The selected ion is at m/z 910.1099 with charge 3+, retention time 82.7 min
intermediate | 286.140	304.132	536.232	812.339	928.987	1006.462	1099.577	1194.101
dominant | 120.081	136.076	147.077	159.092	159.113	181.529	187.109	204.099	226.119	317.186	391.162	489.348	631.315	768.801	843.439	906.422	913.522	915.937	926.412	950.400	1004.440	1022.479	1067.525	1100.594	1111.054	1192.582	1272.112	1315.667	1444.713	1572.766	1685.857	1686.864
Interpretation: VSGTYSYDAVLQESEWNYFTLKK [99%]
PTMs: none | Molecular formula: C126H182N28O40 | Calculated monoisotopic mass: 2727.3068 Da | Precursor error: +0.4 ppm | Cleavages seen: 11 of 22 | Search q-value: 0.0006 | Observed mass: 2727.308 Da | Order not shown by the fragments: V1-S2, G3-T4, Y7-V10, S14-E15, N17-F19, T20-K23
Peak annotations:
y4 489.348
y7 913.522
y8 1099.577
y10 1315.667
y11 1444.713
y12 1572.766
y13 1685.857
y13++ 843.439
y17++ 1067.525
y18++ 1111.054
y19++ 1192.582
b2 187.109
b3-H2O 226.119
a2 159.113
DAV internal 286.140
Imm-F 120.081
Imm-Y 136.076
Imm-W 159.092
y13 13C 1686.864

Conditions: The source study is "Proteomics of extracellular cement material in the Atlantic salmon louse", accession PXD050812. organism=Lepeophtheirus salmonis. Cleaved with trypsin. Instrument: Orbitrap Eclipse (fragmentation by HCD).